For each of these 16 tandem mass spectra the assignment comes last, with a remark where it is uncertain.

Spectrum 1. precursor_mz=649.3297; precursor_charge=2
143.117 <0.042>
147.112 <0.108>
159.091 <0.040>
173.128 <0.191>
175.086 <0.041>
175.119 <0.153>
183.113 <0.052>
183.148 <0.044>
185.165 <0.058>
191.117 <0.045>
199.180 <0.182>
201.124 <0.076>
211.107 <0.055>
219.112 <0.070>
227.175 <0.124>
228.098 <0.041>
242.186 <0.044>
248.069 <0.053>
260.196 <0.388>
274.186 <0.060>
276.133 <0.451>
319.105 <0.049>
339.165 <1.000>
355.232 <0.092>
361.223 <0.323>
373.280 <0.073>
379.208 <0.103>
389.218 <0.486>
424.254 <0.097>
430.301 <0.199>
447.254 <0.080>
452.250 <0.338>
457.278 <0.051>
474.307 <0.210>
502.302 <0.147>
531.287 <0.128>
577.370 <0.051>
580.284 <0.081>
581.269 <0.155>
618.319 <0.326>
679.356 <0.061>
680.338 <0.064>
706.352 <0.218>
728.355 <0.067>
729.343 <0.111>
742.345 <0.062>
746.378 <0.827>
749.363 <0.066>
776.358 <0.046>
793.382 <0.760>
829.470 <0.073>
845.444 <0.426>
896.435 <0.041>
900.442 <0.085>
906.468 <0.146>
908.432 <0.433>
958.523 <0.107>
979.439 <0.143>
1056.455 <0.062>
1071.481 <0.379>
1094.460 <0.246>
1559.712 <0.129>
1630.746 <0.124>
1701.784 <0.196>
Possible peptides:
1. LLYN[Deamidated]NVSNFGR	fairly confident
2. LLYNNVSN[Deamidated]FGR	doubtful
Too few site-determining ions to place the modification firmly.
Formula: C58H88N16O18
Calculated mass: 1296.6463 Da
Mass error: -1.1 ppm
Residues whose order the peaks leave open: Y3-N5, S7-N8, F9-G10
Peak labels, taking the likeliest candidate: 1071.481 [y9] | 199.180 [a2] | 175.119 [y1] | 227.175 [b2] | 379.208 [y3] | 580.284 [y5] | 679.356 [y6] | 776.358 [y7-NH3]

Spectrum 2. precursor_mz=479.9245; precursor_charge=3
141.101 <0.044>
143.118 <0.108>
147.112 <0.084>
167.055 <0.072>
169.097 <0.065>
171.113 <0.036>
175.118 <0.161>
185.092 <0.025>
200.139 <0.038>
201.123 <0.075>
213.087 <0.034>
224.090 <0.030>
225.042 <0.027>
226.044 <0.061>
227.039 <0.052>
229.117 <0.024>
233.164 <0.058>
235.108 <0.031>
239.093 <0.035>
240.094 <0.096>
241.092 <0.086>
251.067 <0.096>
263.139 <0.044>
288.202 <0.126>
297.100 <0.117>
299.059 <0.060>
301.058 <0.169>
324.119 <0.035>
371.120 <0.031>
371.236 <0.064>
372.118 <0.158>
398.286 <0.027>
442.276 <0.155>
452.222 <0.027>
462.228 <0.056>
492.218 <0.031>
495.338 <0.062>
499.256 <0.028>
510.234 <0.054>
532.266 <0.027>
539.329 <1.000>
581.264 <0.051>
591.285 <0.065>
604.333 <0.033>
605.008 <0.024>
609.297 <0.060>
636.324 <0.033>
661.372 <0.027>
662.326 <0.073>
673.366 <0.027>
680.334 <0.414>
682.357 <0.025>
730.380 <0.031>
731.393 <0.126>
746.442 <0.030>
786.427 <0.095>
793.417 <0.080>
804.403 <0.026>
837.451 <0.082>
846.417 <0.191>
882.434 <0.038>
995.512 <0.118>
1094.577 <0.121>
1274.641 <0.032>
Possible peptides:
1. ETIVLK[Methyl]EGSEYR	doubtful
2. ETIVLKEGSE[Methyl]YR	doubtful
3. ETIVLKE[Methyl]GSEYR	doubtful
Too few site-determining ions to place the modification firmly.
Peak labels, taking the likeliest candidate: 175.118 [y1] | 1094.577 [y9] | 995.512 [y8] | 882.434 [y7] | 213.087 [b2-H2O] | 604.333 [y10^2]

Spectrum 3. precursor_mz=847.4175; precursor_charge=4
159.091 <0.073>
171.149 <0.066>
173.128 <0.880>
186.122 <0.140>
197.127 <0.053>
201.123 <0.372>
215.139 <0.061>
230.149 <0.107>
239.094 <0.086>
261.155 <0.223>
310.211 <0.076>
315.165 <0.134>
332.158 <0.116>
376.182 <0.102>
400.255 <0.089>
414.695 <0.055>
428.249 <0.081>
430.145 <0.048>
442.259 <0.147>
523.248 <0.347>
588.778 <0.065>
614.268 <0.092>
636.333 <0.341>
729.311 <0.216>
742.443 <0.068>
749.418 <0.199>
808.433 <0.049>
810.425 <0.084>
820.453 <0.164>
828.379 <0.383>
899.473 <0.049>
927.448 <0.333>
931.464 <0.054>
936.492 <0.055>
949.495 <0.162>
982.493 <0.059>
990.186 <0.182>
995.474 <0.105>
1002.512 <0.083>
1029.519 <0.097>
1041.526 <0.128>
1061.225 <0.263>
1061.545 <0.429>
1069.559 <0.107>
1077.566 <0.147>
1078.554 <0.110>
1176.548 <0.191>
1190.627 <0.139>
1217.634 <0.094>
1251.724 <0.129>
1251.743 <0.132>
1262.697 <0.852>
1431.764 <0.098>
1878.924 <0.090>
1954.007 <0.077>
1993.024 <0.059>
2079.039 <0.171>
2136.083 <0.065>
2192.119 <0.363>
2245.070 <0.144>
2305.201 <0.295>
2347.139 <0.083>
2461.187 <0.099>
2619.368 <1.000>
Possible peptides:
1. REEEANVVLTGTVEEILNVDPVQH[Carbamidomethyl]TYSC[Carbamidomethyl]K	doubtful
2. REEEANVVLTGTVEEILNVDPVQHTYSC[Carbamidomethyl]K[Carbamidomethyl]	doubtful
Too few site-determining ions to place the modification firmly.
Peak labels, taking the likeliest candidate: 828.379 [b7] | 927.448 [b8] | 729.311 [b6] | 1176.548 [y9] | 2079.039 [b19-NH3] | 2347.139 [y20] | 588.778 [y9^2] | 414.695 [b7^2]

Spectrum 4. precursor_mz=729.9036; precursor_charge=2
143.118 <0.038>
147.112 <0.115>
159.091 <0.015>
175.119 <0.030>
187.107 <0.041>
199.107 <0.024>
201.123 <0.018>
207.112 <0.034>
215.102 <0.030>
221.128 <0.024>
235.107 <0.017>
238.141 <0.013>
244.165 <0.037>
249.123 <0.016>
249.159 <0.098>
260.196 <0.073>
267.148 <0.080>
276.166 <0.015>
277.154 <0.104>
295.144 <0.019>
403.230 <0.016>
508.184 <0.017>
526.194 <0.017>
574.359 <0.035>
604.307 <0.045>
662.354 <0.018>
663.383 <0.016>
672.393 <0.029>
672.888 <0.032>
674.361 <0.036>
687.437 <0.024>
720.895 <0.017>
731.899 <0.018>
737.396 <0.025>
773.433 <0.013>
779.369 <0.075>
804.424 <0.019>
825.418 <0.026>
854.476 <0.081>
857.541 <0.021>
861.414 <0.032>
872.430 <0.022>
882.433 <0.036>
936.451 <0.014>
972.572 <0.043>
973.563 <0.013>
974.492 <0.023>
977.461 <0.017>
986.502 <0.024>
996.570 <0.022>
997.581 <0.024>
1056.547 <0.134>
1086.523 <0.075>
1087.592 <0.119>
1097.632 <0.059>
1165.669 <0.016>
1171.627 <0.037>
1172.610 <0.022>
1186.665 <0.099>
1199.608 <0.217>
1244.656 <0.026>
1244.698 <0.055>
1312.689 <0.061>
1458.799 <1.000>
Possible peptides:
1. DVFTK[Methyl]GYGFGLIK	fairly confident
Formula: C71H107N15O18
Calculated mass: 1457.7919 Da
Mass error: +0.5 ppm
Residues whose order the peaks leave open: T4-K5, F9-G10
Peak labels: 1458.799 [precursor] | 1199.608 [b11] | 147.112 [y1] | 854.476 [y8] | 1086.523 [b10] | 260.196 [y2] | 1312.689 [b12] | 1097.632 [y10] | 1244.698 [y11] | 187.107 [a2] | 882.433 [b8] | 672.888 [y12^2 isotope] | 215.102 [b2] | 672.393 [y12^2] | 825.418 [b7] | 662.354 [b6] | 720.895 [precursor-H2O^2] | 663.383 [y12-H2O^2]

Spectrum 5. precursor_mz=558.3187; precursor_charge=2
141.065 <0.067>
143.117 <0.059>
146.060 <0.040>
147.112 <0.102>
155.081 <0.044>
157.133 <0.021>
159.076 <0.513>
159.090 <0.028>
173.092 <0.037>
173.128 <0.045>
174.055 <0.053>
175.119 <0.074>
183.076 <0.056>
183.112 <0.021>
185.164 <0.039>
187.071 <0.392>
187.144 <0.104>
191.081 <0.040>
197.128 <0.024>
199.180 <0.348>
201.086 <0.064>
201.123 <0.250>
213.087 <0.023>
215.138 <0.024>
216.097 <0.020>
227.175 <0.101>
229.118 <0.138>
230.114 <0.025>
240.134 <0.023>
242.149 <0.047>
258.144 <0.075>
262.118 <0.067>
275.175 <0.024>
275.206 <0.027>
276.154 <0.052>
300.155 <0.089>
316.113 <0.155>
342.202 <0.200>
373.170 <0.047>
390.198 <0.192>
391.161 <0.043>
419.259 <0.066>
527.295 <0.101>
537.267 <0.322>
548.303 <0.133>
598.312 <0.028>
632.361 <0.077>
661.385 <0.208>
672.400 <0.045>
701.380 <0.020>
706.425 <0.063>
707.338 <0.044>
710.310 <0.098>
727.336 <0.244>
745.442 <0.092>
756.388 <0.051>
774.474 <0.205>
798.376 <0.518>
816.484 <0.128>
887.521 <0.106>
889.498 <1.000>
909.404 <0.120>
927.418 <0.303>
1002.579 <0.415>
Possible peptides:
1. DLAALEDK[Methyl]VK	doubtful
2. DLAALE[Methyl]DKVK	doubtful
3. DLAALED[Methyl]KVK	doubtful
Too few site-determining ions to place the modification firmly.
Peak labels, taking the likeliest candidate: 201.123 [a2] | 229.118 [b2] | 816.484 [y7] | 887.521 [y8] | 147.112 [y1] | 745.442 [y6] | 300.155 [b3] | 632.361 [y5]

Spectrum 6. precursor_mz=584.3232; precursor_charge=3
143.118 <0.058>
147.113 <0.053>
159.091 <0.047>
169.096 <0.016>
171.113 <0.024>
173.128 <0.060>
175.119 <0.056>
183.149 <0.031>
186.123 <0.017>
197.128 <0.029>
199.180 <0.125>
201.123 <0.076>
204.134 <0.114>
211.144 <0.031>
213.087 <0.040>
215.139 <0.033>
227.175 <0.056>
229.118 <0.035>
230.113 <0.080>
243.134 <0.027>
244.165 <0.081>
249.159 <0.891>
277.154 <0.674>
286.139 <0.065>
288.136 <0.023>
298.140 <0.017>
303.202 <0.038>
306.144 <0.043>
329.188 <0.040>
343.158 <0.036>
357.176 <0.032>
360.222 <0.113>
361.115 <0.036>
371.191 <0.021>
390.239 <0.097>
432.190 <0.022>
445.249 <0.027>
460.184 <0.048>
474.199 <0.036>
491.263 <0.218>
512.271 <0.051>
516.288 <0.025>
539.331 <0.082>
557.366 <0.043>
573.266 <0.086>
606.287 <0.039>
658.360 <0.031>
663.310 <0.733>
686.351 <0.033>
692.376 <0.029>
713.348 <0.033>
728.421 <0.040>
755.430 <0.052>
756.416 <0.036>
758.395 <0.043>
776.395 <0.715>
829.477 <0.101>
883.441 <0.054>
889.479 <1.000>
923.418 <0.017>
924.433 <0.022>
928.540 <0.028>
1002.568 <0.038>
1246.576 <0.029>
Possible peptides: none found

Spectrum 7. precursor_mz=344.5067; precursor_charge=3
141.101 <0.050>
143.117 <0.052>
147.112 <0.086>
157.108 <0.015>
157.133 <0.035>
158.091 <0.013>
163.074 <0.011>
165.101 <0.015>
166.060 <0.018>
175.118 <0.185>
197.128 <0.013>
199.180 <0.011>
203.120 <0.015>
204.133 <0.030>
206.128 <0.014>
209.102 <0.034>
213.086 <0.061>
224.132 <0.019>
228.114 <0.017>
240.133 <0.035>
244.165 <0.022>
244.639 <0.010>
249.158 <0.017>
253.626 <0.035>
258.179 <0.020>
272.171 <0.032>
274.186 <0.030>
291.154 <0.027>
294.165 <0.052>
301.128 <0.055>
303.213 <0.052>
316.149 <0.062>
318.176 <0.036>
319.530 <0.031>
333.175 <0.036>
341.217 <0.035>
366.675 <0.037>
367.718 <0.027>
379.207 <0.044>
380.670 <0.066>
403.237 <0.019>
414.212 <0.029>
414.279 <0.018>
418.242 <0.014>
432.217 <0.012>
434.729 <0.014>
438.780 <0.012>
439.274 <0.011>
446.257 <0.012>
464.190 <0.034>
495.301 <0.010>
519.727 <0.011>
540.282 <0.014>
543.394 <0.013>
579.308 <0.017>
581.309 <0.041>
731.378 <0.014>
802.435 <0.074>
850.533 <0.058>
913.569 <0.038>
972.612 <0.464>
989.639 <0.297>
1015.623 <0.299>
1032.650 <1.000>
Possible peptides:
1. YHYIHNGK	leaning
Peak labels: 147.112 [y1] | 301.128 [b2] | 318.176 [y3] | 464.190 [b3] | 204.133 [y2] | 731.378 [y6]

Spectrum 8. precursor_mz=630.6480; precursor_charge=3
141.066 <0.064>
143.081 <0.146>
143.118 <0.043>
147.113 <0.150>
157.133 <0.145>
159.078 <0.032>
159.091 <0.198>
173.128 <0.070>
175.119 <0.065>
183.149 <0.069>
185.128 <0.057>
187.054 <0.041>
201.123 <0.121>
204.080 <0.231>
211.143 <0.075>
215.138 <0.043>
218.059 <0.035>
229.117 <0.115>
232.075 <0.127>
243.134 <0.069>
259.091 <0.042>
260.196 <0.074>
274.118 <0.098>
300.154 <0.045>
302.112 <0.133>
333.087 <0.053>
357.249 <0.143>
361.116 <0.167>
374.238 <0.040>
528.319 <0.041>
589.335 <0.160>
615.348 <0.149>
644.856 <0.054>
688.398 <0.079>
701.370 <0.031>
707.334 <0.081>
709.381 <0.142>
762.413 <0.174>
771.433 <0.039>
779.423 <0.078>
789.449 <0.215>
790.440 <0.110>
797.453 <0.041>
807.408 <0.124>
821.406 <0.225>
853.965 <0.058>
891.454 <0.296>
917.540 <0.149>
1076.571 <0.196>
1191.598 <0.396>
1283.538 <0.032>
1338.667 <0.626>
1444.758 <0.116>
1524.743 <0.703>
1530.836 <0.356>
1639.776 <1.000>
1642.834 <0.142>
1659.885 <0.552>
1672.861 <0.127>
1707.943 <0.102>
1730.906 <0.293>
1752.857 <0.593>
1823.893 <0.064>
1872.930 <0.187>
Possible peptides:
1. C[Carbamidomethyl]GDLEEELK[Methyl]NVTNNLK	doubtful
2. C[Carbamidomethyl]GDLEE[Methyl]ELKNVTNNLK	doubtful
3. C[Carbamidomethyl]GDLE[Methyl]EELKNVTNNLK	doubtful
4. C[Carbamidomethyl]GDLEEE[Methyl]LKNVTNNLK	doubtful
Too few site-determining ions to place the modification firmly.
Peak labels, taking the likeliest candidate: 589.335 [y5] | 147.113 [y1] | 1672.861 [y14] | 1444.758 [y12] | 688.398 [y6] | 779.423 [y13^2] | 260.196 [y2] | 333.087 [b3] | 374.238 [y3] | 218.059 [b2]

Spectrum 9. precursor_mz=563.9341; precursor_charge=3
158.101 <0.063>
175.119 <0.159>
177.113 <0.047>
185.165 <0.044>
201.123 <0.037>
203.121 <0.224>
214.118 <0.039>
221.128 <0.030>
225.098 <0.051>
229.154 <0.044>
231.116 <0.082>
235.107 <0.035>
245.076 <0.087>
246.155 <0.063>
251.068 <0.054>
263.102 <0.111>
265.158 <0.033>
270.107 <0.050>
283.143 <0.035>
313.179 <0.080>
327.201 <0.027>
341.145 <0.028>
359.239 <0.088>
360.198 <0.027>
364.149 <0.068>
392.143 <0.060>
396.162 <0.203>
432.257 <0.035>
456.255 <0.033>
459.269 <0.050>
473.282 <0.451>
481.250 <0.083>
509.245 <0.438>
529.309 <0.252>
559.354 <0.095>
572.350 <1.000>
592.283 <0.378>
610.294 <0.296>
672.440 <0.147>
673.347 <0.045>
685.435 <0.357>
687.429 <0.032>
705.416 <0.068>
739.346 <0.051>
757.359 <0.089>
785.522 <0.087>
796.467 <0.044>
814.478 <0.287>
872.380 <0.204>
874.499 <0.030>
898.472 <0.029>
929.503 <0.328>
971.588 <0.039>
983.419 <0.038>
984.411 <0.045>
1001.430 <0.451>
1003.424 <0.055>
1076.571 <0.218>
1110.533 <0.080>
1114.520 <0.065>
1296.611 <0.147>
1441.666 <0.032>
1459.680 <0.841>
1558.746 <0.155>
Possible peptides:
1. MVYWTDITEPSIGR + a sodium ion in place of a proton (+21.982 Da) (site open)	fairly confident
Peak labels: 1459.680 [y12] | 529.309 [y5] | 203.121 [a2] | 175.119 [y1] | 1558.746 [y13] | 1296.611 [y11] | 231.116 [b2] | 1110.533 [y10] | 432.257 [y4] | 265.158 [y5^2] | 1441.666 [y12-H2O]

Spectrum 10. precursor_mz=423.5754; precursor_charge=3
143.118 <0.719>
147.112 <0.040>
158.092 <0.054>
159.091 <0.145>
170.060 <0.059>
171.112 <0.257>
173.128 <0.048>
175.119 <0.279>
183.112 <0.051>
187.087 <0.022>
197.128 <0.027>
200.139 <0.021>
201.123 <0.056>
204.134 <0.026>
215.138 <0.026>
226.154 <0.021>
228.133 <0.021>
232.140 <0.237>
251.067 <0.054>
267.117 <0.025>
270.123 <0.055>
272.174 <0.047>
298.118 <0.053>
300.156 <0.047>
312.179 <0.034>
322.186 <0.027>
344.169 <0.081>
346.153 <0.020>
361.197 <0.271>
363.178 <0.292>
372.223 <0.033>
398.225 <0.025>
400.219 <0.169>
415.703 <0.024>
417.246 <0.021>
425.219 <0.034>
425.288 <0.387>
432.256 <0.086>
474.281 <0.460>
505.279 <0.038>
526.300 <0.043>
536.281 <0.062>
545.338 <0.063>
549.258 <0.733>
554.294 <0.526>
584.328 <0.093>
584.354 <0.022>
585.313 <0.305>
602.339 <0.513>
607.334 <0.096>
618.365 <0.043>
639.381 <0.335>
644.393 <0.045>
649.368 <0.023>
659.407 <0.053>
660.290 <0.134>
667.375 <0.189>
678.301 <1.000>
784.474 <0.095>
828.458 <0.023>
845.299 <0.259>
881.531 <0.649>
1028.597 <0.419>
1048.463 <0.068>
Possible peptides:
1. AGK[Methyl]EPGLQIWR	leaning
2. AGKE[Methyl]PGLQIWR	doubtful
Too few site-determining ions to place the modification firmly.
Peak labels, taking the likeliest candidate: 554.294 [b6] | 602.339 [y4] | 474.281 [y3] | 639.381 [a7] | 585.313 [y4-NH3] | 175.119 [y1] | 361.197 [y2] | 667.375 [b7] | 400.219 [b4] | 159.091 [Imm-W] | 584.328 [y4-H2O] | 344.169 [y2-NH3] | 536.281 [b6-H2O] | 158.092 [y1-NH3] | 526.300 [a6] | 372.223 [a4] | 398.225 [b8^2] | 649.368 [b7-H2O]

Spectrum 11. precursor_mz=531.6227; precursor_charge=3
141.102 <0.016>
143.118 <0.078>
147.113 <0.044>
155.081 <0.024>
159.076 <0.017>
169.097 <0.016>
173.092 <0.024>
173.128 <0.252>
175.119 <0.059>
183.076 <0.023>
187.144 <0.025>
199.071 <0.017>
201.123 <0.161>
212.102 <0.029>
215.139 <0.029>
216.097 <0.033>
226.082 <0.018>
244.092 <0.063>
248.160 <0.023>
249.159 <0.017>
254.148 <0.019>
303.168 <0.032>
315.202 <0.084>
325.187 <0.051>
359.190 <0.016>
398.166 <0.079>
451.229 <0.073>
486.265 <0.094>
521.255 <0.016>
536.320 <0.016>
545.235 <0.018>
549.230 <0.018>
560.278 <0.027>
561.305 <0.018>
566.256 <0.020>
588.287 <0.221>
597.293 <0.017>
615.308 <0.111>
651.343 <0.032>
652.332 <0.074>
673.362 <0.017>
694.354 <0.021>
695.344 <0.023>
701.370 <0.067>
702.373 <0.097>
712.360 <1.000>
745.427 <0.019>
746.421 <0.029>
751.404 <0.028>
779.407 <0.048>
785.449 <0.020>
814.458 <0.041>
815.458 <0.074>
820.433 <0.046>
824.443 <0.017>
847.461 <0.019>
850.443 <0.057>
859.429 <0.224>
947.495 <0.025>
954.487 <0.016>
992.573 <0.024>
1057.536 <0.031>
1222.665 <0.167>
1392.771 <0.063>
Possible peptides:
1. EAGITEK[Methyl]VVFEQTK	fairly confident
2. EAGITE[Methyl]KVVFEQTK	doubtful
Too few site-determining ions to place the modification firmly.
Formula: C71H117N17O24
Calculated mass: 1591.8457 Da
Mass error: +0.3 ppm
Residues whose order the peaks leave open: E1-A2, G3-I4, K7-V8, F10-Q12
Peak labels, taking the likeliest candidate: 1222.665 [y10] | 652.332 [y5] | 1392.771 [y12] | 147.113 [y1] | 751.404 [y6] | 173.092 [a2] | 992.573 [y8] | 183.076 [b2-H2O] | 248.160 [y2] | 561.305 [y9^2] | 673.362 [b12^2] | 824.443 [b8-H2O] | 359.190 [y3-NH3]

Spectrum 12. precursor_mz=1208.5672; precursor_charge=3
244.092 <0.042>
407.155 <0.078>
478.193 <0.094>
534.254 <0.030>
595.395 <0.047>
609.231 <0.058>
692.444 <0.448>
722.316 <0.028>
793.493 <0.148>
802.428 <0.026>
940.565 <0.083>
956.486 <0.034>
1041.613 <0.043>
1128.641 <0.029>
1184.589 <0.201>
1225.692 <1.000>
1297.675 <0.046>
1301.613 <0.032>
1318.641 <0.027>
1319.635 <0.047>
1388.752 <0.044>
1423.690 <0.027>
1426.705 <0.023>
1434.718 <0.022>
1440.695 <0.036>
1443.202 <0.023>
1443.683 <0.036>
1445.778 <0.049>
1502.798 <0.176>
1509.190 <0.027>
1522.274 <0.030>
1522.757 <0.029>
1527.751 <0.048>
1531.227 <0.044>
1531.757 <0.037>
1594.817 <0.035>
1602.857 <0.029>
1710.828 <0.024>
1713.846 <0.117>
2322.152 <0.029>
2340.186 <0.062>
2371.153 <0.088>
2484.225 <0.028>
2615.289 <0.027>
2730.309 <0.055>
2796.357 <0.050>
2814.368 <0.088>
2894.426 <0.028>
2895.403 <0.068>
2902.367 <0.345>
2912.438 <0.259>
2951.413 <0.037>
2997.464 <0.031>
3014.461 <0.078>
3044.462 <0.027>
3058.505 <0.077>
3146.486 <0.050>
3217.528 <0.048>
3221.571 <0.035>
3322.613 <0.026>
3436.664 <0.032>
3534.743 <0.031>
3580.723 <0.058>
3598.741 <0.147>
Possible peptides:
1. NEYAMIGNNMITC[Carbamidomethyl]IN[Deamidated]GIWTELPMC[Carbamidomethyl]VATHQLK	tentative
2. NEYAMIGN[Deamidated]NMITC[Carbamidomethyl]INGIWTELPMC[Carbamidomethyl]VATHQLK	doubtful
3. NEYAMIGNN[Deamidated]MITC[Carbamidomethyl]INGIWTELPMC[Carbamidomethyl]VATHQLK	doubtful
Too few site-determining ions to place the modification firmly.
Peak labels, taking the likeliest candidate: 2902.367 [y25] | 1184.589 [y10] | 1713.846 [y14] | 478.193 [b4] | 407.155 [b3] | 609.231 [b5] | 3146.486 [y27] | 3217.528 [y28] | 1527.751 [y13] | 1297.675 [y11] | 244.092 [b2] | 722.316 [b6] | 1426.705 [y12]

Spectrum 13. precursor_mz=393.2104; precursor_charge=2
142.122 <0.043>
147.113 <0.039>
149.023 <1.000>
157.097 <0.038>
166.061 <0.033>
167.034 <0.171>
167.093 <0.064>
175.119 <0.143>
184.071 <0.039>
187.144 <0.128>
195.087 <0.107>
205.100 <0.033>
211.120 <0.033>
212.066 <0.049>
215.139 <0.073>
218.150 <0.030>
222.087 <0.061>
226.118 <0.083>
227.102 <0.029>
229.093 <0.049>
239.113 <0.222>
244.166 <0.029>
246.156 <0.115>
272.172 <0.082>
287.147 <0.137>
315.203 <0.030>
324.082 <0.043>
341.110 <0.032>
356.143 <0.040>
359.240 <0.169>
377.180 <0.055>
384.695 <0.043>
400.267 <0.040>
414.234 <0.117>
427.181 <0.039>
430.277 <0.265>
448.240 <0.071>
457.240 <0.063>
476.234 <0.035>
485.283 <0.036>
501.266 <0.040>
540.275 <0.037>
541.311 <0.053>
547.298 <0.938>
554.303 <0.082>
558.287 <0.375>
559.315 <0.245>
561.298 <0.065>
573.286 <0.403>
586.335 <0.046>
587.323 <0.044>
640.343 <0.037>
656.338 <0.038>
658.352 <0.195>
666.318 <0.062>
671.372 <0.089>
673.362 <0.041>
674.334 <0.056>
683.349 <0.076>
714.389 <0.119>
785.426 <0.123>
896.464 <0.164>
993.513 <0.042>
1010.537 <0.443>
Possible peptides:
1. PEEALAR	confident
Formula: C33H56N10O12
Calculated mass: 784.4079 Da
Mass error: -2.1 ppm
Residues whose order the peaks leave open: P1-E2
Peak labels: 430.277 [y4] | 559.315 [y5] | 359.240 [y3] | 175.119 [y1] | 246.156 [y2] | 541.311 [y5-H2O] | 384.695 [precursor-NH3^2] | 356.143 [b3] | 427.181 [b4] | 227.102 [b2]

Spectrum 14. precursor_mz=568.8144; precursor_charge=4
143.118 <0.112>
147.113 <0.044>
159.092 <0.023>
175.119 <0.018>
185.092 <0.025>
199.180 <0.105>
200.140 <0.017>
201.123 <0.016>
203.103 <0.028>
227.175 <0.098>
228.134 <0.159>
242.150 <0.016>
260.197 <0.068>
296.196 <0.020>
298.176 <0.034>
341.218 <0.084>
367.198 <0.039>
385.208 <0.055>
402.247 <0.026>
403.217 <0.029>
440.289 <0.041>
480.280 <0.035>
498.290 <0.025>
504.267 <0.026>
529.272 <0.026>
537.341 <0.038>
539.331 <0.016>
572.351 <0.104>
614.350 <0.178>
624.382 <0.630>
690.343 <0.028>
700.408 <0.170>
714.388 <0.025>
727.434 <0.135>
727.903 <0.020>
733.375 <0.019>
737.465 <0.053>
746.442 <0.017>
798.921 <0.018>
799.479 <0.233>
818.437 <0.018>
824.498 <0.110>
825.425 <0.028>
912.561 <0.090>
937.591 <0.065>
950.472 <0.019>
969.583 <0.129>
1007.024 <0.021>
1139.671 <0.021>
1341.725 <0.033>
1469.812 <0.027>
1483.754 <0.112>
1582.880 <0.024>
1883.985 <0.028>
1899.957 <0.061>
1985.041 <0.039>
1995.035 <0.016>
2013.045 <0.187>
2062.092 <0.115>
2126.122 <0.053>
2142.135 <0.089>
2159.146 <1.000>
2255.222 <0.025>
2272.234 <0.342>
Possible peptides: none found

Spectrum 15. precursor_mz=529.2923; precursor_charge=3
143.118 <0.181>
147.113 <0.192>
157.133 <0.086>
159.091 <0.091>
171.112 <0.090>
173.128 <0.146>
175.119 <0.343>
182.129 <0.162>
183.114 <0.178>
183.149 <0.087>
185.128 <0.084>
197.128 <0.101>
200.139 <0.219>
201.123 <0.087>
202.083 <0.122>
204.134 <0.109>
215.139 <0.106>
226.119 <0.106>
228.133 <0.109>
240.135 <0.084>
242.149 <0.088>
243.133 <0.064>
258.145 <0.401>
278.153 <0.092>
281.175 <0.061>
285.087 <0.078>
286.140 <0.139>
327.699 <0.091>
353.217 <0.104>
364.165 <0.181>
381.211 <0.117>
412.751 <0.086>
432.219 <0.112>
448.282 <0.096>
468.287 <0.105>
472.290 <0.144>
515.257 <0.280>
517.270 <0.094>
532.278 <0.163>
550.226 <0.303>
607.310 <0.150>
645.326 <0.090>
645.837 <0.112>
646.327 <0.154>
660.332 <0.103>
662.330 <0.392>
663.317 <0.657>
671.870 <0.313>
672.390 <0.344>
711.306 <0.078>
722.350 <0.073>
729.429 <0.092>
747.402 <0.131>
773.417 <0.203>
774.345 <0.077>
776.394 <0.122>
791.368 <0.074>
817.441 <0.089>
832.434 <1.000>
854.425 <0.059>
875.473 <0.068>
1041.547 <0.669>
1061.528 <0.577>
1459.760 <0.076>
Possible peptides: unassigned

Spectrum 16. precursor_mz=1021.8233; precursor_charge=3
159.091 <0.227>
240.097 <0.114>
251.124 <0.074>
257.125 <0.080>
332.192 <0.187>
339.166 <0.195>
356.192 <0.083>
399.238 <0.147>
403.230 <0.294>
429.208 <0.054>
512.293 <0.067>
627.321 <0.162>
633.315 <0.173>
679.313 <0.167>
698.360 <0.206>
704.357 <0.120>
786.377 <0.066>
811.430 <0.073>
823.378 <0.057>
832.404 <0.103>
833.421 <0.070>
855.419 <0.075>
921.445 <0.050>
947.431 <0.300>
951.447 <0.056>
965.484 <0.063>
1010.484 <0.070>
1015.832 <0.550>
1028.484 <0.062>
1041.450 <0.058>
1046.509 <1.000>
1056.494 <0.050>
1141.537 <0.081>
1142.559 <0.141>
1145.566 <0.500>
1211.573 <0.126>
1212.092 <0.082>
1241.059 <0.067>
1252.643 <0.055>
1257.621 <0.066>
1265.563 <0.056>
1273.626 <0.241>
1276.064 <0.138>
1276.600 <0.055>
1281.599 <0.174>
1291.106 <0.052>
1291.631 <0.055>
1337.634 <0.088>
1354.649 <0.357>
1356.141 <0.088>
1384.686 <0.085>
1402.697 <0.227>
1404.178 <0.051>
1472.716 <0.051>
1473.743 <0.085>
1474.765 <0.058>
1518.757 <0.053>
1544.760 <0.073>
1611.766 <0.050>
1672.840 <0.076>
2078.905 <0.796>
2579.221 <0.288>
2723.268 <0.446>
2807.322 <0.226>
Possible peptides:
1. QQVEGTAQEAVSAAGAAAQQVVDQATEAGQK plus a sodium ion in place of a proton (+21.982 Da), site not determined	tentative
Peak labels: 1046.509 [y10] | 1015.832 [precursor-H2O^3] | 1145.566 [y11] | 1354.649 [y28^2] | 947.431 [y9] | 403.230 [y4] | 2579.221 [y27] | 1273.626 [y12] | 2807.322 [y29] | 339.166 [b3-NH3] | 332.192 [y3] | 1281.599 [y27-NH3^2] | 633.315 [y6] | 704.357 [y7] | 240.097 [b2-NH3] | 832.404 [y8] | 1384.686 [y13-NH3] | 356.192 [b3] | 257.125 [b2] | 1028.484 [y10-H2O] | 1404.178 [y29^2] | 1472.716 [y14]

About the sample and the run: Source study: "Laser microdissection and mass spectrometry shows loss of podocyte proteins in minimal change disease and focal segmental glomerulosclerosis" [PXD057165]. In terms of species, the sample is from Homo sapiens. Observational proteomic study comparing podocyte proteins in laser-microdissected glomeruli from kidney biopsies of adults with minimal change disease and primary focal segmental glomerulosclerosis against membranous nephropathy (proteinuric control) and time-zero kidney transplant biopsies (nonproteinuric control). Each case was processed and analysed separately by label-free LC-MS/MS. Enzyme: trypsin. Mass spectrometer used: Q Exactive.